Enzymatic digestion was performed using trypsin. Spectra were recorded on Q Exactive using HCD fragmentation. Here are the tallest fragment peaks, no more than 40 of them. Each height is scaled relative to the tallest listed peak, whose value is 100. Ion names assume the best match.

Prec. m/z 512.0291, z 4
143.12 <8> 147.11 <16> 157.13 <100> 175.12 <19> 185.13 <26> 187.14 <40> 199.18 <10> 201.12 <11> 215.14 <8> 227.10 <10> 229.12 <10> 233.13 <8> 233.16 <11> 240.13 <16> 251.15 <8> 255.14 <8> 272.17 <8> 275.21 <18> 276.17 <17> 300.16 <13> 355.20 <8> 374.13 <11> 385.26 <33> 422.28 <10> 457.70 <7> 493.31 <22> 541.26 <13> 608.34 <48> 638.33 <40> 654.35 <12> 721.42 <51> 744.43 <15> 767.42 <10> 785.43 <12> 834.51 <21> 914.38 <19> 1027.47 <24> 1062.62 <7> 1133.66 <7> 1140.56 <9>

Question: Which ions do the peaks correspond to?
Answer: y1 +K 147.11 | y2 +K 275.21 | y3 +F 422.28 | y4 +A 493.31 | y5 +D 608.34 | y6 +I 721.42 | y7 +L 834.51 | y9 +DL 1062.62 | y10 +A 1133.66 | y13++ +PEK 744.43 | b2 +AL 185.13 | a2 157.13 | int(LS) 201.12 | int(PE) 227.10 | int(DL) 229.12 | int(FK) 276.17 | int(ADL) 300.16 | int(PEK) 355.20 | int(SGND) 374.13 | int(PEKAD) 541.26 | int(PEKADL) 654.35

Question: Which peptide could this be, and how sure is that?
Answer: ALSGNDPEKADLLIDAFKK, confident

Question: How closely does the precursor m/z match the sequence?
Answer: Taking 512.0283 as the calculated m/z, the error equals +1.6 ppm.

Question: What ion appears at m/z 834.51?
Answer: The annotation at m/z 834.51 is y7, which stands for the last 7 residues (LIDAFKK), charge 1+.

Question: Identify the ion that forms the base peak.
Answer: mz=157.13; ion=a2; description=the first 2 residues (AL), charge 1+, minus CO

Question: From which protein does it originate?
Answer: Uncharacterized protein (ROSINTL182_05732, C7G765), residues 148 to 166 (shared; other genes: 1).